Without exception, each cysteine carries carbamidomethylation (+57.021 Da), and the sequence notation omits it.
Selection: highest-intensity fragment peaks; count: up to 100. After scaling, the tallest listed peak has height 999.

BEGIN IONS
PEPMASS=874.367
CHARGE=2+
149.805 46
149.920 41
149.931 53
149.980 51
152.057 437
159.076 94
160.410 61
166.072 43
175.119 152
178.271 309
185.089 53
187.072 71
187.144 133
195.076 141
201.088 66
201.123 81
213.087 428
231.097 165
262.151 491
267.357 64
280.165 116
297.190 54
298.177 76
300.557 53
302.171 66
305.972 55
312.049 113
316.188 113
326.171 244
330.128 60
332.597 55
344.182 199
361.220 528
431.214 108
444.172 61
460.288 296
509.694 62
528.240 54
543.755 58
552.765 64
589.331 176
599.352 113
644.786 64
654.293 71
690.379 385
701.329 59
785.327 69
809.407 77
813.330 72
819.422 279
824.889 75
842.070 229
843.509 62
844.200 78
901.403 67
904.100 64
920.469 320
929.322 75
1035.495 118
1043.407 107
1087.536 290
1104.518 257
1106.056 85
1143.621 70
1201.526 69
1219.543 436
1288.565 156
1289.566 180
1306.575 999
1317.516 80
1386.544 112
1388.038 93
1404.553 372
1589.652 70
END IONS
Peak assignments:
* 175.119 = y1
* 262.151 = y2
* 361.220 = y3
* 460.288 = y4
* 589.331 = y5
* 690.379 = y6
* 819.422 = y7
* 920.469 = y8
* 1035.495 = y9
* 1317.516 = y11
* 1404.553 = y12
* 231.097 = b2
* 344.182 = b3
* 431.214 = b4
* 929.322 = b8
* 1104.518 = y10-H3PO4
* 552.765 = y10-H3PO4(2+)
* 1219.543 = y11-H3PO4
* 1306.575 = y12-H3PO4
* 1386.544 = y12-H2O
* 213.087 = b2-H2O
* 326.171 = b3-H2O
* 316.188 = a3
* 201.123 = internal-LS
* 302.171 = internal-TLS
Best match: (+42.01)-STLSDS(+79.97)DTETEVVSR
How sure: 0.99
Share of listed intensity explained: 58%
Backbone bonds with an ion: 12 of 14
Residues whose order the peaks leave open: S1-T2, D5-S6

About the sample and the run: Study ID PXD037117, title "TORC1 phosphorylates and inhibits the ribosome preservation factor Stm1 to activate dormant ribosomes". The study covers Saccharomyces cerevisiae and Homo sapiens. Sample conditions: extract: phosphopeptides (Fe(III)-IMAC enrichment). What were the spectra measured on? Orbitrap Fusion Lumos.